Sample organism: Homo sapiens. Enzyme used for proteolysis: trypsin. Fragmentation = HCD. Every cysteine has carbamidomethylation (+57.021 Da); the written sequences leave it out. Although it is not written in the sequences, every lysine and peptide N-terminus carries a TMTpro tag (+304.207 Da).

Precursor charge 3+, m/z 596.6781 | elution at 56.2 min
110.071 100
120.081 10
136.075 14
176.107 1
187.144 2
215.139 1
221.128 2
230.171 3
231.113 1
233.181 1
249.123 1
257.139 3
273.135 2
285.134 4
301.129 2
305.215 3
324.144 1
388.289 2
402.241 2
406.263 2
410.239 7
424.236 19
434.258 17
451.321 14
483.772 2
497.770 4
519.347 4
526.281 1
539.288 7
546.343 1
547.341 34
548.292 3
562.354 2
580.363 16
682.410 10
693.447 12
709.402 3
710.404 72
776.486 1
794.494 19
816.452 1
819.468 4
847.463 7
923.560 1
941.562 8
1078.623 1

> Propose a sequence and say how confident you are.
1) EIYHFTLEK, probability 0.99

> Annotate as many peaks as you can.
110.07: imm H
120.08: imm F
136.08: imm Y
187.14: internal TL-CO
215.14: internal TL
221.13: internal FT-CO
231.11: internal FT-H2O
249.12: internal FT
257.14: internal HF-CO
273.14: internal YH-CO
285.13: internal HF
301.13: internal YH
305.22: cleaved tag
406.26: a1
424.24: b4²⁺
434.26: b1
451.32: y1
497.77: b5²⁺
519.35: a2
539.29: b6-H2O²⁺
547.34: b2
548.29: b6²⁺
562.35: y2-H2O
580.36: y2
682.41: a3
693.45: y3
710.40: b3
776.49: y4-H2O
794.49: y4
819.47: a4
847.46: b4
923.56: y5-H2O
941.56: y5
1078.62: y6

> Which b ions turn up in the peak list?
b1, b2, b3, b4, b5 and b6.

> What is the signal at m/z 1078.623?
m/z 1078.623 is due to y6, that is, the last 6 residues (HFTLEK), charge 1+.

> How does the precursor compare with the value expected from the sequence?
Theoretical m/z = 596.6778, thus error = +0.6 ppm.

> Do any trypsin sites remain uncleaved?
Zero.